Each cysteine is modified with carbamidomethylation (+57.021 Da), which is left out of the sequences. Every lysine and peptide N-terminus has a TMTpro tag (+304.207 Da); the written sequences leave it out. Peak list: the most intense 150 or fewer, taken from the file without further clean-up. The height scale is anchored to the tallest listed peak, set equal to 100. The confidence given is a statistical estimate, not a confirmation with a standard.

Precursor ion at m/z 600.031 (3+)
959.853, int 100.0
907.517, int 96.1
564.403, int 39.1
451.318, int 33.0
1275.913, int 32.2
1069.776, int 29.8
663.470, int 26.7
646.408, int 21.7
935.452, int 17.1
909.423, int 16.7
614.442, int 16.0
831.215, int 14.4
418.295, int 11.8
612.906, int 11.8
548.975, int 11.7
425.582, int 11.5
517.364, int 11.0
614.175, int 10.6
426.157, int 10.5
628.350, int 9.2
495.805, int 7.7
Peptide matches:
* IVEFNPMVLK	99%
Matched intensity: 44%
Backbone bonds with an ion: 7 of 9
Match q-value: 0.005
Protein match: Glycosyltransferase 8 domain-containing protein 2 (GLT8D2, Q9H1C3)
Stretches of unproven order: F4-N5, P6-M7
Peak labels:
b1	418.295
y1	451.318
b2	517.364
y2	564.403
b3	646.408
y3	663.470
b5	907.517

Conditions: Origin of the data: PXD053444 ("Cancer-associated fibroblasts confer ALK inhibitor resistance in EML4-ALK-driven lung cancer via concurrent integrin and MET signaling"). Material from Homo sapiens was analysed. Urea lysis, reduction/alkylation, Lys-C digestion, TMTpro 16-plex labelling, pooling, high-pH reversed-phase fractionation into 24 concatenated fractions; nanoLC C18 120-min gradient, Q Exactive HF-X, top-20 DDA. The sample: run type: fraction series; extract: whole proteome (no phospho-enrichment); tmt channels: vehicle (DMSO) or ALK inhibitor (AL1), monoculture or coculture with fibroblasts, 4 replicates each; fraction: 01.